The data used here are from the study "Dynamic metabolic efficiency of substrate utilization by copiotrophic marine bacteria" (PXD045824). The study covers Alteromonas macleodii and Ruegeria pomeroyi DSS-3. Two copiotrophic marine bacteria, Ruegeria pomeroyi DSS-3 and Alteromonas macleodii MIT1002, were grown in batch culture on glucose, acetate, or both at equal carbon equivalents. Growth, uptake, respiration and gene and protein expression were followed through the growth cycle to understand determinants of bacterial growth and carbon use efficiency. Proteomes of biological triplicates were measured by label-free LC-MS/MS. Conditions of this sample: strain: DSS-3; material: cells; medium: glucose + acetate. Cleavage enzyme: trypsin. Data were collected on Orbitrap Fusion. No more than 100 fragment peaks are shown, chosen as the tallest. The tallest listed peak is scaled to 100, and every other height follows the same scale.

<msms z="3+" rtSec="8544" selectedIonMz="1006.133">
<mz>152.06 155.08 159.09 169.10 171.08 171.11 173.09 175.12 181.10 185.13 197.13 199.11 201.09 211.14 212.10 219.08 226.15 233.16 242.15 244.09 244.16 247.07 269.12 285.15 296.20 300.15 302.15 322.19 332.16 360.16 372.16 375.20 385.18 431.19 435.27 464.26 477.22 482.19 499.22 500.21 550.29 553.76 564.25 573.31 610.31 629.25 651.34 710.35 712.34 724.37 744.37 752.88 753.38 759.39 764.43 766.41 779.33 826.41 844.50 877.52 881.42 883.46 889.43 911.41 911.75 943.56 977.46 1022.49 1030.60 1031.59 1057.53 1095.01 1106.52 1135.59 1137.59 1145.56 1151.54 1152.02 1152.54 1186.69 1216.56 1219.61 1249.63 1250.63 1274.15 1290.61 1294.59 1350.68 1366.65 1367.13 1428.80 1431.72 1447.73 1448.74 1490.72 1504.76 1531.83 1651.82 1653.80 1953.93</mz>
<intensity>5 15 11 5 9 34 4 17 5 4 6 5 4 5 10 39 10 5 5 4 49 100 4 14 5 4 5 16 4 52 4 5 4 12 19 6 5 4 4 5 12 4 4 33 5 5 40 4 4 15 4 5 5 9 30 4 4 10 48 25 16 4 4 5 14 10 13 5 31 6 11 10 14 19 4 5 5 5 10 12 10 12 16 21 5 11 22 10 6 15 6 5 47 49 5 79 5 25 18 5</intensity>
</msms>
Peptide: AVNPGFENFSPSEAFKGFEAMWPTMPK (prob. 90%)
Elemental formula: C140H198N32O39S2; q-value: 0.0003; Order taken from the database: A1-V2, P4-E7, N8-S10, P11-K16, G17-M21, P23-T24, P26-K27
Explained peaks:
mz,ion
159.09,imm(W)
171.11,b2
226.15,y2-H2O
244.16,y2
285.15,b3
375.20,y3
573.31,y5
759.39,y6
881.42,b17-H2O^2
977.46,y17^2
1151.54,y20^2
1294.59,y11
1366.65,y24^2
1953.93,y17
Probably mixed in: DMLFGPTNEELITDIFR [z=2] - y1 175.12, b2 247.07, y2 322.19, b3 360.16, y3 435.27, y4 550.29, b5 564.25, y5 651.34, y6 764.43, y7 877.52, y9 1135.59, y12 1447.73, y13 1504.76, y14 1651.82